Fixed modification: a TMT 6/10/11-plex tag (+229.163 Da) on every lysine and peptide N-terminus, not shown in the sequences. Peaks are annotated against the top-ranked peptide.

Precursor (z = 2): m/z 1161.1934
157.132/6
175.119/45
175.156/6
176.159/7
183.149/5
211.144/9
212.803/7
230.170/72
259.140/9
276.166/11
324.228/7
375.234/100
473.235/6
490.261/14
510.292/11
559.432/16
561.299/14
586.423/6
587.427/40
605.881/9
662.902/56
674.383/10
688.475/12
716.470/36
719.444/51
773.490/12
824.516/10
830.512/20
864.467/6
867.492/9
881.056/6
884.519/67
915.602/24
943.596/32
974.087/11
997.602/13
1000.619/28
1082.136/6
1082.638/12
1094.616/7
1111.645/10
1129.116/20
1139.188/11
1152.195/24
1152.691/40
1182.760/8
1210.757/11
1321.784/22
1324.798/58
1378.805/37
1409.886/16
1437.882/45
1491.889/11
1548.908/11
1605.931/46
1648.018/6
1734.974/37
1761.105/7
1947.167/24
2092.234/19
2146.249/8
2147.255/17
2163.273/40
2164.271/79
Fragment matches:
* 175.119 = y1 +R
* 276.166 = y2 +T
* 375.234 = y3 +V
* 490.261 = y4 +D
* 561.299 = y5 +A
* 674.383 = y6 +L
* 884.519 = y8 +PL
* 997.602 = y9 +I
* 1111.645 = y10 +N
* 1321.784 = y12 +PL
* 1378.805 = y13 +G
* 1491.889 = y14 +L
* 1548.908 = y15 +G
* 1605.931 = y16 +G
* 1734.974 = y17 +E
* 587.427 = b1 +K
* 716.470 = b2 +E
* 773.490 = b3 +G
* 830.512 = b4 +G
* 943.596 = b5 +L
* 1000.619 = b6 +G
* 1210.757 = b8 +PL
* 1324.798 = b9 +N
* 662.902 = b9^2
* 1437.882 = b10 +I
* 719.444 = b10^2
* 1648.018 = b12 +PL
* 824.516 = b12^2
* 1761.105 = b13 +L
* 881.056 = b13^2
* 1947.167 = b15 +AD
* 974.087 = b15^2
* 259.140 = y2-NH3
* 473.235 = y4-NH3
* 867.492 = y8-NH3
* 1094.616 = y10-NH3
* 559.432 = a1
* 688.475 = a2
* 915.602 = a5
* 1182.760 = a8
* 1409.886 = a10
* 1152.195 = p-H2O^2
* 1152.691 = p-NH3^2
* 183.149 = int(PL-CO)
* 211.144 = int(PL)
* 324.228 = int(IPL)
* 510.292 = int(PLLAD)
* 230.170 = cleaved tag
First choice: KEGGLGPLNIPLLADVTR
Probability correct: 99%
Chemical formula: C99[13C]8H183N25[15N]2O29 | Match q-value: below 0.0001 | Taxon: Equus caballus | Measured neutral mass: 2320.372 Da | Residues the ladder does not order: P7-L8, P11-L12

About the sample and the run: The sample was taken from Equus caballus. Recorded for this sample: strain: Warmblood; material: gluteus medius muscle; mixed groups: myofibrillar myopathy and control horses in one TMT10 set; extract: RIPA buffer protein extract, tryptic peptides. The proteins underwent trypsin digestion. The peptides were measured on Q Exactive HF.